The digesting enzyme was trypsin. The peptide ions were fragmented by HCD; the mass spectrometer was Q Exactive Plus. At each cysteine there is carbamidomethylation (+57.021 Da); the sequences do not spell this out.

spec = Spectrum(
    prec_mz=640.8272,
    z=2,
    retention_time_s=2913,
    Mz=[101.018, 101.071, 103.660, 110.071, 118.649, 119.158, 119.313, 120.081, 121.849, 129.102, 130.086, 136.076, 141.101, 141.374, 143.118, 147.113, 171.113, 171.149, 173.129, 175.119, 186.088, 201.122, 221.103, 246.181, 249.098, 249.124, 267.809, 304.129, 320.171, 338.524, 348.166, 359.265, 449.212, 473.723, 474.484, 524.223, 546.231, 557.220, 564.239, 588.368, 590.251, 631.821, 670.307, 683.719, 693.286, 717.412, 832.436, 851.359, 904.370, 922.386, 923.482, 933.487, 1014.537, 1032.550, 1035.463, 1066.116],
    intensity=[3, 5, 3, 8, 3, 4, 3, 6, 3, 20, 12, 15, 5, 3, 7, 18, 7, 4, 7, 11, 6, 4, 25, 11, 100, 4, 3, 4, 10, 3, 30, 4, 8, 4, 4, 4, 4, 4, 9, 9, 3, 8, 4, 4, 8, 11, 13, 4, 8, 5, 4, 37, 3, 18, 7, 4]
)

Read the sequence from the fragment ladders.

Precursor record: m/z 640.8272 | charge 2+ | neutral mass 1279.640 Da.

y series, C-terminal end first, starting from the mass of water plus a proton (19.018):
y1 147.113: +128.095 = K
y2 246.181: +99.068 = V
y3 359.265: +113.084 = L/I
y 588.368: +229.103 = a gap that fits Q + T (order open)
y 717.412: +129.044 = E
y 832.436: +115.024 = D
y 933.487: +101.051 = T
y 1032.550: +99.063 = V
From the last y ion to the intact peptide (MH+): 248.10 = a gap that fits F + T, or M(+15.99) + T (order open)

b series (read from the N-terminus; start 1.007, a proton):
b2 249.098: +248.091 = a gap that fits M(+15.99) + T (order open)
b3 348.166: +99.068 = V
b4 449.212: +101.046 = T
b5 564.239: +115.027 = D
b6 693.286: +129.047 = E
b8 851.359: +158.073 = a gap that fits A + S, or G + T (order open)
b9 922.386: +71.027 = A
b10 1035.463: +113.077 = L/I
Last b ion to MH+ minus water: 227.17 = a gap that fits K + V (order open)

What the steps support is [248.091]VTDE[158.073]ALVK; they leave the rest open. L stands for leucine or isoleucine, which have the same mass.

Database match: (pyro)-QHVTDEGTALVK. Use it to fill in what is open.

(pyro)-QH accounts for the 248.091 gap (calc. 248.091).
GT accounts for the 158.073 gap (calc. 158.069).
Total: 1279.641 Da calculated, 1279.640 Da from the precursor.

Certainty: 99%
What each peak is: 147.113: y1; 246.181: y2; 359.265: y3; 588.368: y6; 717.412: y7; 832.436: y8; 933.487: y9; 1032.550: y10; 249.098: b2; 348.166: b3; 449.212: b4; 564.239: b5; 693.286: b6; 851.359: b8; 922.386: b9; 1035.463: b10; 129.102: y1-H2O; 130.086: y1-NH3; 1014.537: y10-H2O; 546.231: b5-H2O; 904.370: b9-H2O; 221.103: a2; 320.171: a3; 631.821: precursor-H2O^2; 173.129: internal-VT-CO; 201.122: internal-VT; 101.071: immonium Q; 110.071: immonium H